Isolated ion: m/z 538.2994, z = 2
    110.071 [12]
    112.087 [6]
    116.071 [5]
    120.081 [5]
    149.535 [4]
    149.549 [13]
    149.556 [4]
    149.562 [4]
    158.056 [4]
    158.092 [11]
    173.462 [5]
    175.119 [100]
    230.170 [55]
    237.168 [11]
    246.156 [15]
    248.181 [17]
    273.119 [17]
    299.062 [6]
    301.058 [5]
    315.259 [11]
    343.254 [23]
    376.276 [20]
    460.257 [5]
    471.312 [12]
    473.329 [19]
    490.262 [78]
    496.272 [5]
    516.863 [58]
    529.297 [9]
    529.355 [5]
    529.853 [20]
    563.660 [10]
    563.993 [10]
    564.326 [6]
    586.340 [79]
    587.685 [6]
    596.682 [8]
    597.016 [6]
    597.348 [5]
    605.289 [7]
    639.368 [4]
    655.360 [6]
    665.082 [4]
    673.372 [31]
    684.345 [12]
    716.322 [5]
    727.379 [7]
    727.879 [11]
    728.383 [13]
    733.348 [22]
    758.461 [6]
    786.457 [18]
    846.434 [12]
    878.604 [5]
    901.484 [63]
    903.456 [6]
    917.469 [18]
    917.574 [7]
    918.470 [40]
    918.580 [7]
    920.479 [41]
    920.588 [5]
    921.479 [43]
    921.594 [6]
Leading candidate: [TMT6plex]-IQDSLDR, probability 0.70 / [TMT6plex]-LQDSLDR, probability 0.25
Neutral mass: 1074.584 Da
Ion assignments, assuming the first: 112.087 (R-NH3 immonium), 158.092 (y1-NH3+), 175.119 (y1+), 230.170 (cleaved tag), 273.119 (y2-NH3+), 315.259 (a1+), 343.254 (b1+), 471.312 (b2+), 490.262 (y4+), 529.297 (p-H2O++), 586.340 (b3+), 605.289 (y5+), 655.360 (b4-H2O+), 673.372 (b4+), 716.322 (y6-NH3+), 733.348 (y6+), 758.461 (a5+), 786.457 (b5+), 901.484 (b6+)

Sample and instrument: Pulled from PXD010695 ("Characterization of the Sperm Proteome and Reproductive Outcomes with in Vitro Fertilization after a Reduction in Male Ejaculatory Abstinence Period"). The sample was prepared from Homo sapiens. Sample details: material: sperm from semen; clinical group: normal. The digesting enzyme was trypsin. Acquisition: HCD on Orbitrap Fusion.